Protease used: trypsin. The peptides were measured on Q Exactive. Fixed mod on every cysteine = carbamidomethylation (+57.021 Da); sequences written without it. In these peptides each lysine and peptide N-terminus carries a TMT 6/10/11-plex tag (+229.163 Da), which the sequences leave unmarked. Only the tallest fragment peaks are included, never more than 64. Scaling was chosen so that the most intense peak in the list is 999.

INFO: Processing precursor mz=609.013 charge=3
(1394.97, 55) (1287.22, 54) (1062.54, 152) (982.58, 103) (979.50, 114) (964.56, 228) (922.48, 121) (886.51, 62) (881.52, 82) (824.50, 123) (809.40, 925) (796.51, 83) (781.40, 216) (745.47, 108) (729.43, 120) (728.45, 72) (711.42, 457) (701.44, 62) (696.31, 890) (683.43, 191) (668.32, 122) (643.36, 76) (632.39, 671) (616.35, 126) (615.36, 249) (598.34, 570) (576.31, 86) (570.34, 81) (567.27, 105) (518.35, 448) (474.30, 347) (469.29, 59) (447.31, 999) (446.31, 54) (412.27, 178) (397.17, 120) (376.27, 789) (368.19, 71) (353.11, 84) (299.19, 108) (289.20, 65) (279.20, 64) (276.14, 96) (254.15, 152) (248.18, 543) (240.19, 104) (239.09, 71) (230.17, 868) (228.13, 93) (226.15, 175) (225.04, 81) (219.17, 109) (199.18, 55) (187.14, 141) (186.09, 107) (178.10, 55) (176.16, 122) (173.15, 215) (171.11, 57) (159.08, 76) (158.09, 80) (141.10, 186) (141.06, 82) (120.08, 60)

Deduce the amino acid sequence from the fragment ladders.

From precursor m/z 609.013 and charge 3+, the neutral mass comes to 1824.017 Da.

y ions: C-terminus first, starting mass water plus a proton (19.018):
y1 376.27: +357.25 = K(+229.16)
y2 447.31: +71.04 = A
y3 518.35: +71.04 = A
y4 632.39: +114.04 = N
y5 745.47: +113.08 = L/I
Last y ion to MH+: 1079.55 = an unassigned stretch

b ladder as read from the N-terminus, with a proton (1.007) as the base:
b1 397.17: +396.16 = S(+79.97) with the terminal +229.16
b3 567.27: +170.10 = possibly A + V, or G + L/I (order not shown)
b4 696.31: +129.04 = E
b5 809.40: +113.09 = L/I
b6 922.48: +113.08 = L/I
b7 979.50: +57.02 = G

Across the two ladders, b 979.50 to the complement of y 745.47: 101.06 = T

From these steps alone: S[Phospho][gap 170.10]ELLGTLNAAK. Any L could be I.

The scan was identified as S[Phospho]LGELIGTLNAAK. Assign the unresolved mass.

170.10: LG, 170.106 by calculation
Calculated mass 1824.016 Da; observed 1824.017 Da.

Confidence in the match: very high, 99%
Peak annotations:
141.06  int(GT-H2O)
158.09  int(NA-CO)
159.08  int(GT)
171.11  int(LG)
186.09  int(NA)
228.13  int(LN)
230.17  whole tag
376.27  y1
397.17  b1
412.27  b2-H3PO4
447.31  y2
469.29  b3-H3PO4
518.35  y3
567.27  b3
598.34  b4-H3PO4
615.36  y4-NH3
632.39  y4
668.32  a4
696.31  b4
711.42  b5-H3PO4
728.45  y5-NH3
745.47  y5
781.40  a5
809.40  b5
824.50  b6-H3PO4
881.52  b7-H3PO4
886.51  y7-NH3
922.48  b6
979.50  b7
982.58  b8-H3PO4
1062.54  b8-H2O